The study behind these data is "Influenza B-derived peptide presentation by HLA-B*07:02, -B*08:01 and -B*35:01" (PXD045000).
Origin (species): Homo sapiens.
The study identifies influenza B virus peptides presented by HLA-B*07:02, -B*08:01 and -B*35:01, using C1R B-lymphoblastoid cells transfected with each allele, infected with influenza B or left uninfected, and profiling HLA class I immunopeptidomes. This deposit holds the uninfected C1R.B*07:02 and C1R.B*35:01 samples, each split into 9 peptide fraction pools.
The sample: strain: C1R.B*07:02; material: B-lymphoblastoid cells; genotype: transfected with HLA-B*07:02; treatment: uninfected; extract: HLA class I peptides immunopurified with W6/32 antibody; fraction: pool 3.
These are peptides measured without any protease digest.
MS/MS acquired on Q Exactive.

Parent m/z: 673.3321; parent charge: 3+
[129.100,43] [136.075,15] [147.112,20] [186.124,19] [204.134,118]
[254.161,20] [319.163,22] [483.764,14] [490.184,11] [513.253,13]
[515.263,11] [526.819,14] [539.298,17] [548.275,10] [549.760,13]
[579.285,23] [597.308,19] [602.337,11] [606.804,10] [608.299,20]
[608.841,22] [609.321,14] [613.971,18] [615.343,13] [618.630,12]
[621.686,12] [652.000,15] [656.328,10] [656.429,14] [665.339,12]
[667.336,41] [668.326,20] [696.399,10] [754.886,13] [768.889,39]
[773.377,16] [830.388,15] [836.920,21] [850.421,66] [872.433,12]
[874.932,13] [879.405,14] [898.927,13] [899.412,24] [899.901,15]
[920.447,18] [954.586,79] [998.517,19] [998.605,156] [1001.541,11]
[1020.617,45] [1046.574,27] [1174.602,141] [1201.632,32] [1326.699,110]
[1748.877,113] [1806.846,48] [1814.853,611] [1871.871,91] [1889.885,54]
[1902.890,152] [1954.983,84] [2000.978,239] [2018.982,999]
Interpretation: GPDGRLLRGHDQYAYDGK, 90%
PTMs: none
Chemical formula: C87H132N28O28
Precursor error: -1.0 ppm
Explained intensity: 35%
Protein match: HLA class I histocompatibility antigen, B alpha chain (HLA-B, P01889)
Observed mass: 2016.974 Da
Peaks accounted for:
136.075: Imm-Y
147.112: y1
186.124: y2-H2O
204.134: y2
319.163: y3
579.285: b6-NH3
667.336: precursor-H2O+++
768.889: b14++
850.421: b15++
874.932: y15++
898.927: b16-H2O++
899.412: b16-NH3++
1174.602: b11
1748.877: y15
1814.853: b16
1871.871: b17